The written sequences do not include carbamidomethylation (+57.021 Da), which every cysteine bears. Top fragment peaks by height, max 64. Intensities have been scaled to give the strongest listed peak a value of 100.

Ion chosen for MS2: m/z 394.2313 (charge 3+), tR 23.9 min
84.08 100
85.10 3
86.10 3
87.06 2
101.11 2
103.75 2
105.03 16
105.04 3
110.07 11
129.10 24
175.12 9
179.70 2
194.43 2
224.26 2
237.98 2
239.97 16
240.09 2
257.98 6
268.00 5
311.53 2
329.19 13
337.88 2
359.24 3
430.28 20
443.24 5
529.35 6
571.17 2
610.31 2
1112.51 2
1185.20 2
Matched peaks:
175.12,y1 +R
359.24,y3 +AL
430.28,y4 +A
529.35,y5 +V
101.11,a1
84.08,imm(K-17)
86.10,imm(L/I)
110.07,imm(H)
Hits:
1. KEKEHVAALR: 0.90
Modifications: none
Elemental formula: C51H89N17O15
Backbone bonds with an ion: 4 of 9
Organism: Leishmania tarentolae
Residues whose order the peaks leave open: K1-H5, A8-L9

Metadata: Species in the dataset: Leishmania tarentolae and Trypanosoma cruzi cruzi. The digesting enzyme was trypsin. Spectra from Q Exactive.